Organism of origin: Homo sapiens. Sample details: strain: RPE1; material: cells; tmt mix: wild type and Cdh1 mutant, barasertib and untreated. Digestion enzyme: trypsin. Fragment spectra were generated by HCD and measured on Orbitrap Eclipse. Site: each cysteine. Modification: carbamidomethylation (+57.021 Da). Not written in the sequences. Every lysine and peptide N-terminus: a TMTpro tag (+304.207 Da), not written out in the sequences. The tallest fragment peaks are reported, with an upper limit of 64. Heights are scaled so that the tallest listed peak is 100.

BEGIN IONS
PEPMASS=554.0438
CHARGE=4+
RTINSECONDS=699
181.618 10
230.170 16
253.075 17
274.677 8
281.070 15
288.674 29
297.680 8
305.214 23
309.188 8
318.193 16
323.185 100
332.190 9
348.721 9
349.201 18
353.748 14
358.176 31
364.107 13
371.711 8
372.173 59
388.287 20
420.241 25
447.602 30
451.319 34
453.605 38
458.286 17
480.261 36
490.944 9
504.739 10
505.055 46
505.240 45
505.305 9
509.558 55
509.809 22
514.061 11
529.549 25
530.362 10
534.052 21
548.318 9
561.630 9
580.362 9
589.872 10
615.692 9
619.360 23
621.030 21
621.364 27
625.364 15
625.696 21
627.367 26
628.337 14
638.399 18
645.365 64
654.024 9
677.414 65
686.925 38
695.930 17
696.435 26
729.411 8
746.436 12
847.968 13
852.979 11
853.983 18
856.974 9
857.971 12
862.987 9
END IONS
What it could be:
1. DRS(+79.97)PPKS(+79.97)PEK, 99%
Modifications: phosphorylation on S3 and phosphorylation on S7
Calculated monoisotopic mass: 2212.1476 Da
Explained intensity: 38%
Bond coverage: 6 of 9
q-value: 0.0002
Organism: Homo sapiens
Observed mass: 2212.146 Da
Marked peaks: b2^2 288.674 | tag ion 305.214 | b3-98^2 323.185 | b4-98^2 371.711 | b3^2 372.173 | b1 420.241 | y1 451.319 | y7^3 490.944 | p-98^4 529.549 | y2 580.362 | y5-98^2 589.872 | y6-98^2 638.399 | b3-98 645.365 | y3 677.414 | y7-98^2 686.925 | y4-98 746.436